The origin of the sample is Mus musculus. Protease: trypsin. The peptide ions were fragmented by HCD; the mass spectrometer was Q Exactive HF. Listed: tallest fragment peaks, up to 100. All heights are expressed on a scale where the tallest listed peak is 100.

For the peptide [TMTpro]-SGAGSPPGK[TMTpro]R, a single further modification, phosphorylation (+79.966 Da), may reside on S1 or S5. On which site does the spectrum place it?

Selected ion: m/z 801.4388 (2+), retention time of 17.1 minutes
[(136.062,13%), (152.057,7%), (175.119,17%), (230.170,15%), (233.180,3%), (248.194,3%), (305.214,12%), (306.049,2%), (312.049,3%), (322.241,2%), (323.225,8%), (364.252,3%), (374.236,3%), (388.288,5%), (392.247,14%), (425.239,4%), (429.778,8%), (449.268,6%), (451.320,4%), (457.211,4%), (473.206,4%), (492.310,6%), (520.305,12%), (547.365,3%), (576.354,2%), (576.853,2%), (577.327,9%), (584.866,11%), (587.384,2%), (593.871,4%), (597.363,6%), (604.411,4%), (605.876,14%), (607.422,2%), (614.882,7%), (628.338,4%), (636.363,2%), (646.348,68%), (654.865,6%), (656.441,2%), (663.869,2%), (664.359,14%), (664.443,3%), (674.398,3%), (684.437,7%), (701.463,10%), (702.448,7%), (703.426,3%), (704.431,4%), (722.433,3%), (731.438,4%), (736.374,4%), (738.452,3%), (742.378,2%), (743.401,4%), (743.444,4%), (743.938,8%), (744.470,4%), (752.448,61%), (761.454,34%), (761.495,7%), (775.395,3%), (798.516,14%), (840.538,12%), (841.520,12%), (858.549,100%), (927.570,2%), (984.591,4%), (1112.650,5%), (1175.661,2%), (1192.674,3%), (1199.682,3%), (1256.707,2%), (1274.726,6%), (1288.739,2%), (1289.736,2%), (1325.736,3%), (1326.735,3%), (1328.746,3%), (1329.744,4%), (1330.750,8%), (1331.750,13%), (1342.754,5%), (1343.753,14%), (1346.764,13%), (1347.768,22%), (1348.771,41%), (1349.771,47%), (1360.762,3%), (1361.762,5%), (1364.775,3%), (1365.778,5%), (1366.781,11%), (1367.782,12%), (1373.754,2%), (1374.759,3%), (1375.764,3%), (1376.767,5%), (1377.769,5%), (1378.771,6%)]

The modification is located at S5, i.e. [TMTpro]-SGAGS[Phospho]PPGK[TMTpro]R. On the basis of b1 at 392.247, b3 at 520.305 and b4 at 577.327, the site that fits is S5, not S1.

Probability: 0.99
What each peak is: y5 = 858.55, b5-H3PO4 = 646.35, p-H3PO4^2+ = 752.45, y1 = 175.12, b1 = 392.25, b3 = 520.31, tag ion = 305.21, y5-NH3 = 841.52, b4 = 577.33, y5^2+ = 429.78, y4 = 761.50, internal-PPGK[TMTpro] = 684.44, a3 = 492.31, b2 = 449.27, y9-H3PO4 = 1112.65, y4-NH3 = 744.47, b6-H3PO4 = 743.40, y7-H3PO4 = 984.59, y3 = 664.44, a1 = 364.25, y6-H3PO4 = 927.57, internal-PGK[TMTpro] = 587.38, y2 = 607.42